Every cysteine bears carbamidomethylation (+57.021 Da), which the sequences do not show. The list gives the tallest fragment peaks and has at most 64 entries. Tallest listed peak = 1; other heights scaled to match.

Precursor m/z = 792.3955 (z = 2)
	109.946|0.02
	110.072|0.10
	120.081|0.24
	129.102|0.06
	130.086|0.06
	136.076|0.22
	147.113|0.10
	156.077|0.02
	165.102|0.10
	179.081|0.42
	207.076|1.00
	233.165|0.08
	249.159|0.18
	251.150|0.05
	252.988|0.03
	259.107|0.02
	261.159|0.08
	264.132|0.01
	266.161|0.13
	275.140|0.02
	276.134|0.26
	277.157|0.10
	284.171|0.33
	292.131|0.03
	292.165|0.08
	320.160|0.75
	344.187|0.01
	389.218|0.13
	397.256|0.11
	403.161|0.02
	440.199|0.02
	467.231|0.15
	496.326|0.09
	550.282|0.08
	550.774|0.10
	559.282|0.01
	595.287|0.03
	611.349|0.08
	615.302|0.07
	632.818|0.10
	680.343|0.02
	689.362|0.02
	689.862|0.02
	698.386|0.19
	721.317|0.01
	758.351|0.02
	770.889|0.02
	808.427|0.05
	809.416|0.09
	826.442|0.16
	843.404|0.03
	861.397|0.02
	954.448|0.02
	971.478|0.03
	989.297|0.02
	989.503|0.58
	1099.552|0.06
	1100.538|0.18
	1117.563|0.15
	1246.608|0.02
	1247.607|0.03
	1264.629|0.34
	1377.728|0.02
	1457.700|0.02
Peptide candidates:
  [+43.0058]-YIFQYQSDVIHK - good, 90%
Mods: carbamylation on the N-terminus; Chemical formula: C74H106N18O21; Matched intensity: 89%; Backbone bonds with an ion: 11 of 11; Protein's organism: Nematostella vectensis; Observed mass: 1582.776 Da; Order not fixed by the main ion series: none
Fragment ions:
| m/z | ion |
|---|---|
| 147.113 | y1 |
| 284.171 | y2 |
| 397.256 | y3 |
| 496.326 | y4 |
| 611.349 | y5 |
| 698.386 | y6 |
| 826.442 | y7 |
| 989.503 | y8 |
| 1117.563 | y9 |
| 559.282 | y9++ |
| 1264.629 | y10 |
| 632.818 | y10++ |
| 1377.728 | y11 |
| 689.362 | y11++ |
| 207.076 | b1 |
| 320.160 | b2 |
| 467.231 | b3 |
| 595.287 | b4 |
| 758.351 | b5 |
| 129.102 | y1-H2O |
| 130.086 | y1-NH3 |
| 266.161 | y2-H2O |
| 808.427 | y7-H2O |
| 809.416 | y7-NH3 |
| 1099.552 | y9-H2O |
| 1100.538 | y9-NH3 |
| 550.282 | y9-H2O++ |
| 550.774 | y9-NH3++ |
| 1247.607 | y10-NH3 |
| 179.081 | a1 |
| 292.165 | a2 |
| 233.165 | internal IF-CO |
| 251.150 | internal IH |
| 261.159 | internal IF |
| 264.132 | internal QY-CO |
| 276.134 | internal FQ |
| 292.131 | internal QY |
| 389.218 | internal IFQ |
| 110.072 | immonium H |
| 120.081 | immonium F |
| 136.076 | immonium Y |
| 689.862 | y11++ iso1 |

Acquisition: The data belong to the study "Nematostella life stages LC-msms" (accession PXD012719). The sample originates from Nematostella vectensis. Protein digestion was performed with trypsin. For these measurements the instrument was Q Exactive and fragmentation was done by HCD.